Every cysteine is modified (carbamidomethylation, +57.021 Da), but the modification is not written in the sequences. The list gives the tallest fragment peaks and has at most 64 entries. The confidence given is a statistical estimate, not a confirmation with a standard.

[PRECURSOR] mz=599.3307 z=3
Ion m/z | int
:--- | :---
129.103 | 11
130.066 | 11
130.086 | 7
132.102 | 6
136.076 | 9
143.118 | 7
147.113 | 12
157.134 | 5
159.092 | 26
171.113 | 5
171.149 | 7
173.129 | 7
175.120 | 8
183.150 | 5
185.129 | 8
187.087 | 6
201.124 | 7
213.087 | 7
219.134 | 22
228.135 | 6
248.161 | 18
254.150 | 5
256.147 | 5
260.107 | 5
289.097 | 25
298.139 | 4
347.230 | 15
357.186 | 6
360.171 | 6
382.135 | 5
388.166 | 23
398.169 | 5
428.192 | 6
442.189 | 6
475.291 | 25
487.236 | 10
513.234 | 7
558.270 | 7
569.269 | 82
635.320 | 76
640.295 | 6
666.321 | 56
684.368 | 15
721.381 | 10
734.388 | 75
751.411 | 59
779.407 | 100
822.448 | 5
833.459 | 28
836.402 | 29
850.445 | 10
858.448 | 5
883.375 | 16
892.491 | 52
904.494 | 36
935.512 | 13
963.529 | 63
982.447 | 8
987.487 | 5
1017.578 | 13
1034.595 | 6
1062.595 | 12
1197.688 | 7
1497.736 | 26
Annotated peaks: 129.103: y1-H2O+; 130.086: y1-NH3+; 143.118: internal-AV-CO; 147.113: y1+; 157.134: internal-LA-CO; 171.113: internal-AV; 185.129: internal-LA; 201.124: y4-NH3++; 213.087: internal-PD; 228.135: internal-GAV; 248.161: y2+; 260.107: internal-VC; 289.097: internal-CGA; 347.230: y3+; 357.186: b3+; 388.166: internal-VCGA; 475.291: y5+; 569.269: b5+; 635.320: y6+; 666.321: b6+; 734.388: y7+; 751.411: a7+; 779.407: b7+; 833.459: y8+; 892.491: b8+; 904.494: y9+; 963.529: b9+; 1017.578: y10+; 1034.595: a10+; 1062.595: b10+
Assignment: AERPDPILAVVCGAVTK, 99%
Molecular formula: C78H134N22O24S
Mass error: +2.3 ppm
Intensity explained: 72%
Backbone bonds with an ion: 12 of 16
Species: Sordaria macrospora
Precursor neutral mass: 1794.970 Da
Residues the ladder does not order: A1-R3, P4-D5, G13-A14

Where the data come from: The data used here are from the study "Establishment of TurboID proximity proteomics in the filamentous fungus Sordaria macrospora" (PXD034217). The sample was sourced from Sordaria macrospora. Experimental condition: material: mycelium; medium: Sordaria Westergaard's medium with 50 nM biotin and 40 mg/L arginine; time: 4 days growth; treatment: biotin boost 10 µM, 30 min; extract: biotin affinity purification (Strep-Tactin). The enzyme used for digestion was trypsin. Instrument: Q Exactive HF. Multiply charged fragments may be listed at their singly charged m/z, since the data were charge-deconvoluted.